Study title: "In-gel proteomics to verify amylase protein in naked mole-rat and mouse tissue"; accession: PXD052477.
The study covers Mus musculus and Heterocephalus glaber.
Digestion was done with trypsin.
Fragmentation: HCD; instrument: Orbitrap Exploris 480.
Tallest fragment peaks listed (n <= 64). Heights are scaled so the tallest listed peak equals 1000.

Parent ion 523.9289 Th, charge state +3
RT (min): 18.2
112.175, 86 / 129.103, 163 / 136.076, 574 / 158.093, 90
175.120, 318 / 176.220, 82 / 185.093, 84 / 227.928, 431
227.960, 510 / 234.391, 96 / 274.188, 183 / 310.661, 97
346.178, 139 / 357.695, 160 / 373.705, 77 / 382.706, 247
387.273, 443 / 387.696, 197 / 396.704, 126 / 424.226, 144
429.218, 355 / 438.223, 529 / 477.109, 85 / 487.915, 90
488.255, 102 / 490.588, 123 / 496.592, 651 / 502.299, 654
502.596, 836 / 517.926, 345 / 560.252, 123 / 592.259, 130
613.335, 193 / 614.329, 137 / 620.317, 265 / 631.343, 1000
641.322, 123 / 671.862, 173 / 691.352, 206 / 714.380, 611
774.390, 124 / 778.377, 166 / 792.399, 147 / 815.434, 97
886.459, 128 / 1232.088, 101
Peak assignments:
ion	m/z
y1 +R	175.120
y2 +V	274.188
y3 +I	387.273
y4 +D	502.299
y5 +E	631.343
y6 +M(+15.99)	778.377
b5	620.317
b5(2+)	310.661
b6 +A	691.352
b6(2+)	346.178
b7 +T	792.399
b7(2+)	396.704
b10(2+) +M(+15.99)ED	592.259
y1-NH3	158.093
y5-H2O	613.335
y6-CH4SO	714.380
y8-CH4SO	886.459
b7-H2O	774.390
b7-H2O(2+)	387.696
precursor-CH4SO(3+)	502.596
precursor-H2O(3+)	517.926
immonium Y	136.076
Peptide call: YGRKDATM(+15.99)EDIVR 0.99
Modifications: oxidation on M8
Precursor mass error: +2.0 ppm
Bond coverage: 8 of 12
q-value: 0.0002
Observed mass: 1568.765 Da
Residues whose order the peaks leave open: Y1-D5